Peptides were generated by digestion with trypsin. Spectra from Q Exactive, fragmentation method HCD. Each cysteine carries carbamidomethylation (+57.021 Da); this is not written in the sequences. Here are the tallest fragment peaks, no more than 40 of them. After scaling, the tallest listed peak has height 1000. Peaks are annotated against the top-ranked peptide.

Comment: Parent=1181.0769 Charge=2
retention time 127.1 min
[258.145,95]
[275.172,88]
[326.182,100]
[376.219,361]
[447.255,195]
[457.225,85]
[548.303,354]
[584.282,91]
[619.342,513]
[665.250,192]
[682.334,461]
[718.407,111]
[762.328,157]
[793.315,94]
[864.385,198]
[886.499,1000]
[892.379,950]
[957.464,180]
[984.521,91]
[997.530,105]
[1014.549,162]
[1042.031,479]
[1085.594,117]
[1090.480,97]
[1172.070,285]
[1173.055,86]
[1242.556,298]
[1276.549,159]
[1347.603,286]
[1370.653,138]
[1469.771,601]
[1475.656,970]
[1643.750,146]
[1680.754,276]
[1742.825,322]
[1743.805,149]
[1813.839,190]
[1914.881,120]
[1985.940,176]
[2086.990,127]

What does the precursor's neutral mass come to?
(m/z − 1.00728) × 2 = 2360.139 Da.

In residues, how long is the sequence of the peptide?
21 amino acid residues.

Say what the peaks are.
275.172 = y2 +QK; 376.219 = y3 +T; 447.255 = y4 +A; 548.303 = y5 +T; 619.342 = y6 +A; 718.407 = y7 +V; 886.499 = y9 +PA; 1014.549 = y10 +Q; 1085.594 = y11 +A; 1469.771 = y14 +PTW; 984.521 = y18^2+; 1042.031 = y19^2+ +D; 665.250 = b5; 793.315 = b6 +Q; 892.379 = b7 +V; 1090.480 = b9 +PT; 1276.549 = b10 +W; 1347.603 = b11 +A; 1475.656 = b12 +Q; 1643.750 = b14 +PA; 1742.825 = b15 +V; 1813.839 = b16 +A; 1914.881 = b17 +T; 1985.940 = b18 +A; 2086.990 = b19 +T; 258.145 = y2-NH3; 997.530 = y10-NH3; 864.385 = a7; 1172.070 = precursor-H2O^2+; 584.282 = int PTWAQ

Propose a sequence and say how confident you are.
* YDDRDQVPTWAQPAVATATQK (99%)

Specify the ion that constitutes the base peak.
m/z 886.499 is identified as y9, representing the last 9 residues (PAVATATQK), charge 1+.

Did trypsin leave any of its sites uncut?
The chain stayed uncut after R4, which makes 1.

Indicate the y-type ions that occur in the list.
y2, y3, y4, y5, y6, y7, y9, y10, y11, y14, y18 and y19.